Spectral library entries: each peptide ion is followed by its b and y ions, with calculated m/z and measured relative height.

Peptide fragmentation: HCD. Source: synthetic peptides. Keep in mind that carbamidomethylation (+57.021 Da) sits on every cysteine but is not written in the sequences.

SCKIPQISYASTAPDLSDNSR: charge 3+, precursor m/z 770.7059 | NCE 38
175.119  302 = y1 | 245.128  28 = b4^2 | 248.070  276 = b2 | 262.151  66 = y2 | 357.684  42 = b6^2 |
376.194  508 = y3 | 452.212  81 = y8^2 | 457.742  29 = b8^2 | 489.249  351 = b4 | 491.221  93 = y4 |
578.253  224 = y5 | 586.302  37 = b5 | 691.337  717 = y6 | 714.360  89 = b6 | 806.364  238 = y7 |
827.444  44 = b7 | 903.417  999 = y8 | 914.476  58 = b8 | 974.454  149 = y9 | 1075.501  108 = y10 |
1162.533  107 = y11 | 1233.571  57 = y12

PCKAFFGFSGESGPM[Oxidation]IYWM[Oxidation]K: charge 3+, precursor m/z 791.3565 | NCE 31
147.113  540 = y1 | 258.091  470 = b2 | 294.148  644 = y2 | 386.186  440 = b3 | 457.223  277 = b4 |
478.228  157 = b8^2 | 480.228  877 = y3 | 500.735  838 = y7^2 | 529.246  384 = y8^2 | 550.255  293 = b10^2 |
572.762  199 = y9^2 | 604.291  229 = b5 | 643.291  999 = y4 | 751.360  378 = b6 | 756.375  559 = y5 |
808.381  502 = b7 | 955.449  476 = b8 | 1000.463  592 = y7 | 1057.484  463 = y8 | 1144.517  411 = y9 |
1372.599  179 = b13

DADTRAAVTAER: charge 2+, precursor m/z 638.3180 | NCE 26
175.119  95 = y1 | 187.071  8 = b2 | 302.098  7 = b3 | 375.199  7 = y3 | 403.146  8 = b4 |
437.249  11 = y8^2 | 476.246  12 = y4 | 487.773  999 = y9^2 | 545.286  19 = y10^2 | 559.247  15 = b5 |
575.315  11 = y5 | 580.805  366 = y11^2 | 646.352  18 = y6 | 701.321  8 = b7 | 717.389  32 = y7 |
800.390  19 = b8 | 901.437  9 = b9 | 972.474  10 = b10 | 1101.517  46 = b11

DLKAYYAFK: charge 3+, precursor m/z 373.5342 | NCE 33
147.113  999 = y1 | 183.113  145 = y3^2 | 229.118  95 = b2 | 264.644  60 = y4^2 | 294.181  727 = y2 |
346.176  45 = y5^2 | 357.213  101 = b3 | 365.218  613 = y3 | 428.250  423 = b4 | 445.742  32 = y7^2 |
528.282  215 = y4 | 591.314  173 = b5 | 691.345  30 = y5 | 754.377  26 = b6 | 762.382  100 = y6

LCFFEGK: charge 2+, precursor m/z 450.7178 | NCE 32
147.113  93 = y1 | 204.134  696 = y2 | 274.122  324 = b2 | 333.177  459 = y3 | 394.176  65 = y6^2 |
421.190  34 = b3 | 480.245  529 = y4 | 627.314  999 = y5 | 787.344  776 = y6

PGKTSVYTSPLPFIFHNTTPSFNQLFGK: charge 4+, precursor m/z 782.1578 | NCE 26
147.113  34 = y1 | 155.081  32 = b2 | 204.134  73 = y2 | 283.176  81 = b3 | 351.203  79 = y3 |
353.698  38 = y6^2 | 367.198  36 = b7^2 | 384.224  23 = b4 | 417.721  70 = b8^2 | 427.232  21 = y7^2 |
461.237  205 = b9^2 | 464.287  19 = y4 | 509.764  84 = b10^2 | 519.274  328 = y9^2 | 566.306  199 = b11^2 |
569.798  36 = y10^2 | 570.325  85 = b6 | 592.345  24 = y5 | 663.347  18 = b18^3 | 665.676  232 = y17^3 |
688.366  26 = b13^2 | 697.030  17 = b19^3 | 706.388  99 = y6 | 733.388  93 = b7 | 735.721  107 = y19^3 |
745.873  44 = y13^2 | 758.392  65 = b21^3 | 764.732  60 = y20^3 | 819.407  54 = y14^2 | 834.436  120 = b8 |
853.457  49 = y7 | 875.949  43 = y15^2 | 921.468  259 = b9 | 940.489  58 = y8 | 949.483  36 = y16^2 |
998.010  999 = y17^2 | 1037.542  343 = y9 | 1045.041  73 = b19^2 | 1054.552  65 = y18^2 | 1103.078  430 = y19^2 |
1131.604  134 = b11 | 1138.589  41 = y10 | 1146.594  97 = y20^2 | 1197.118  71 = y21^2 | 1239.637  42 = y11 |
1353.680  26 = y12 | 1490.739  28 = y13

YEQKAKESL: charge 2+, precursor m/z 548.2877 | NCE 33
132.102  331 = y1 | 219.134  664 = y2 | 293.113  999 = b2 | 402.235  183 = y7^2 | 421.172  265 = b3 |
439.224  220 = b7^2 | 466.756  215 = y8^2 | 476.271  377 = y4 | 482.740  221 = b8^2 | 547.309  632 = y5 |
620.304  218 = b5 | 675.404  820 = y6 | 748.399  114 = b6 | 803.462  776 = y7 | 877.441  189 = b7 |
932.505  328 = y8 | 964.473  93 = b8

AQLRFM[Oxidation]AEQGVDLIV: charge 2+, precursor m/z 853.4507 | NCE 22
231.170  58 = y2 | 469.288  42 = b4 | 546.269  32 = b9^2 | 574.779  81 = b10^2 | 624.314  115 = b11^2 |
681.827  741 = b12^2 | 738.369  999 = b13^2 | 763.392  67 = b6 | 794.911  516 = b14^2 | 963.472  59 = b8 |
1091.530  50 = b9 | 1247.620  82 = b11 | 1475.731  53 = b13

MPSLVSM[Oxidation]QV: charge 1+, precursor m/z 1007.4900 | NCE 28
246.145  249 = y2 | 316.133  155 = b3 | 393.180  262 = y3 | 429.217  465 = b4 | 480.212  334 = y4 |
528.285  999 = b5 | 579.281  248 = y5 | 615.317  324 = b6 | 762.352  318 = b7 | 876.450  226 = y8 |
890.411  387 = b8

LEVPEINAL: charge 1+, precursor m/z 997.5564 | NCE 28
203.139  8 = y2 | 243.134  112 = b2 | 317.182  24 = y3 | 342.202  76 = b3 | 430.266  62 = y4 |
439.255  50 = b4 | 559.309  6 = y5 | 568.298  120 = b5 | 656.361  999 = y6 | 681.382  166 = b6 |
755.430  138 = y7 | 795.425  49 = b7 | 866.462  103 = b8

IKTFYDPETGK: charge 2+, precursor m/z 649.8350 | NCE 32
147.113  31 = y1 | 204.134  68 = y2 | 242.186  293 = b2 | 305.182  197 = y3 | 343.234  88 = b3 |
434.225  17 = y4 | 490.302  12 = b4 | 531.277  999 = y5 | 593.293  206 = y10^2 | 646.304  136 = y6 |
653.366  10 = b5 | 768.393  57 = b6 | 809.368  189 = y7 | 956.436  247 = y8 | 994.488  14 = b8 |
1057.484  705 = y9 | 1095.536  3 = b9 | 1185.579  21 = y10

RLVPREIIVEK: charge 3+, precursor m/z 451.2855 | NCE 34
147.113  435 = y1 | 276.155  98 = y2 | 311.711  60 = b5^2 | 369.261  88 = b3 | 375.224  29 = y3 |
376.232  248 = b6^2 | 432.774  431 = b7^2 | 488.308  38 = y4 | 489.316  999 = b8^2 | 538.851  573 = b9^2 |
603.372  723 = b10^2

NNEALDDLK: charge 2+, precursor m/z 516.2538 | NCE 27
147.113  125 = y1 | 229.093  527 = b2 | 260.197  430 = y2 | 302.171  10 = y5^2 | 337.690  4 = y6^2 |
358.136  282 = b3 | 375.224  132 = y3 | 402.211  5 = y7^2 | 429.173  81 = b4 | 459.232  48 = y8^2 |
490.251  490 = y4 | 542.257  17 = b5 | 603.335  738 = y5 | 657.284  18 = b6 | 674.372  999 = y6 |
772.311  17 = b7 | 803.415  641 = y7 | 917.457  74 = y8

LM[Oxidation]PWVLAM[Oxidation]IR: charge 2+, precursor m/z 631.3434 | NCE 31
261.127  342 = b2 | 435.238  91 = y3 | 501.284  478 = y8^2 | 506.276  117 = y4 | 619.360  466 = y5 |
718.428  547 = y6 | 904.507  109 = y7 | 1001.560  999 = y8